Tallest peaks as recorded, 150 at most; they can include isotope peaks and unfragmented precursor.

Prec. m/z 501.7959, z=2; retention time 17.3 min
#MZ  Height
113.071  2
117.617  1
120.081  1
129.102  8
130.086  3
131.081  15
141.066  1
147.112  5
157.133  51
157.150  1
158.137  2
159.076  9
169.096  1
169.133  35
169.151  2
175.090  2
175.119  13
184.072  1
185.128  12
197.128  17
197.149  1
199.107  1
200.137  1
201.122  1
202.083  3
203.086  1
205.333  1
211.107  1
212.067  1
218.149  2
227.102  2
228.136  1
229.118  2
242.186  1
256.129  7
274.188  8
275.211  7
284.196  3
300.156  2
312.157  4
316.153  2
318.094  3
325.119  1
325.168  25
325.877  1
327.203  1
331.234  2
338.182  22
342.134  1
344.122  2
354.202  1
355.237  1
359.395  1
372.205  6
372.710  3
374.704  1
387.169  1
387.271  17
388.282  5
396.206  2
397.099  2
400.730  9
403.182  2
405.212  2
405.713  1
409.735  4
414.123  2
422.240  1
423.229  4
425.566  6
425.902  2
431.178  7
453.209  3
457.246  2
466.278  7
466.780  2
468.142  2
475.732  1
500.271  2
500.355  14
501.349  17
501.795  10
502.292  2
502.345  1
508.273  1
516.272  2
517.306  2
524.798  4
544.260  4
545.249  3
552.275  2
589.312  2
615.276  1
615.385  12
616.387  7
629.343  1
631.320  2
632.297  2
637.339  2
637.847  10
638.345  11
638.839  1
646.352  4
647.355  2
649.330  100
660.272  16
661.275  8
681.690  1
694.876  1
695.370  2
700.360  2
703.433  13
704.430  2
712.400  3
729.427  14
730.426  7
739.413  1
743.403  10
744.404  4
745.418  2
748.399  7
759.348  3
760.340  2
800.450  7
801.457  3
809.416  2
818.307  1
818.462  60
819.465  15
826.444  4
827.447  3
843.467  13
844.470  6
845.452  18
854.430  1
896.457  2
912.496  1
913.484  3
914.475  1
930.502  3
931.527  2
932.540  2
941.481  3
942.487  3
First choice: AIDSDLLKK
Confidence: 95%
PTMs: none
Formula: C44H79N11O15
Calculated mass: 1001.5757 Da
Bond coverage: 5 of 8
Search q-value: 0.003
Source protein: Glutamyl aminopeptidase (Amuc_1103, B2UR44)
Taxon: Akkermansia muciniphila
Precursor neutral mass: 1001.577 Da
Peak identities:
y1-H2O: 129.10
y1-NH3: 130.09
y1: 147.11
a2: 157.13
a2 iso1: 158.14
b2: 185.13
y2: 275.21
b3: 300.16
internal IDS: 316.15
internal DSD: 318.09
y7-H2O²⁺: 400.73
y7²⁺: 409.74
internal IDSD: 431.18
y8²⁺: 466.28
y8²⁺ iso1: 466.78
prec²⁺: 501.80
prec²⁺ iso1: 502.29
y6: 703.43
y7-H2O: 800.45
y7-H2O iso1: 801.46
y7: 818.46
y7 iso1: 819.47
Probable co-eluting peptide: ASNNDLLVR, charge 2, m/z 501.27; its peaks: b2 159.08, y1 175.12, y2 274.19, y3 387.27, y4 500.36, b6 615.28, y5 615.39, y6 729.43, y7 843.47, y8 930.50

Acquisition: Sample from Akkermansia muciniphila ATCC BAA-835. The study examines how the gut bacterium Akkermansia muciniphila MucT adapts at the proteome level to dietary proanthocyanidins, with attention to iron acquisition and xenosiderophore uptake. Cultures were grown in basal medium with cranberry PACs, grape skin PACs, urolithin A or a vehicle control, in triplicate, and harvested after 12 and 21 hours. Experimental condition: strain: MucT (ATCC BAA-835); material: cells; medium: basal medium; treatment: vehicle control; time: 21 h. The proteins underwent trypsin digestion. Acquisition details: instrument Orbitrap Exploris 480, fragmentation HCD.